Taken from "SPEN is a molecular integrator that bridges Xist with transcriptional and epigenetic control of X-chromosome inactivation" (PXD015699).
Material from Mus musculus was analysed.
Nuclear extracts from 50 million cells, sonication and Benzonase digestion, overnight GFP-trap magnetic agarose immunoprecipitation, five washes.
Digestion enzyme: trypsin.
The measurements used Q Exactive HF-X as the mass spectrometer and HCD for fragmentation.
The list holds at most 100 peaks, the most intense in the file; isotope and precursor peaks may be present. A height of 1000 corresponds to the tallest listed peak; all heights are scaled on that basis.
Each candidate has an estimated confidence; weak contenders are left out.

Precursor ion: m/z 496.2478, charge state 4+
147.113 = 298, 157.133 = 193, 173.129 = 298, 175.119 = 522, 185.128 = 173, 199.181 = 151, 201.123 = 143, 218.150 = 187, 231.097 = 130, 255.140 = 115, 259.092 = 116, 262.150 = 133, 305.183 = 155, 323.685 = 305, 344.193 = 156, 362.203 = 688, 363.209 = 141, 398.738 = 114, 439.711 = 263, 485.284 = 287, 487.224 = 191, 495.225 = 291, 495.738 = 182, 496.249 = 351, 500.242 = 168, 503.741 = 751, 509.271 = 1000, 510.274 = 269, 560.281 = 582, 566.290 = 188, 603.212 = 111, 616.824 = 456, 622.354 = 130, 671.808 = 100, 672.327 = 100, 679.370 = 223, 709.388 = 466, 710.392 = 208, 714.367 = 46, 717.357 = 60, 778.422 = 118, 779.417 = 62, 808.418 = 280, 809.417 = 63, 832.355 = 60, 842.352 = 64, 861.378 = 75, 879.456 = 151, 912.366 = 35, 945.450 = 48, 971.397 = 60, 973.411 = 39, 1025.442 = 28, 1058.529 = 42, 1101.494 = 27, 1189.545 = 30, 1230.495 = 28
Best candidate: KEDDDKELQTASIFGSAK
Confidence: 99%
Molecular formula: C84H136N22O33
Precursor error: -1.0 ppm
Bonds covered: 9 of 17
Neutral mass: 1980.962 Da
Peak assignments: 147.113 y1+, 201.123 y2-NH3+, 218.150 y2+, 255.140 y5++, 305.183 y3+, 344.193 y4-H2O+, 362.203 y4+, 363.209 y4+ 13C, 487.224 b8++, 496.249 prec++++, 509.271 y5+, 510.274 y5+ 13C, 622.354 y6+, 671.808 b12-H2O++, 709.388 y7+, 710.392 y7+ 13C, 842.352 b7-H2O+, 1101.494 b9+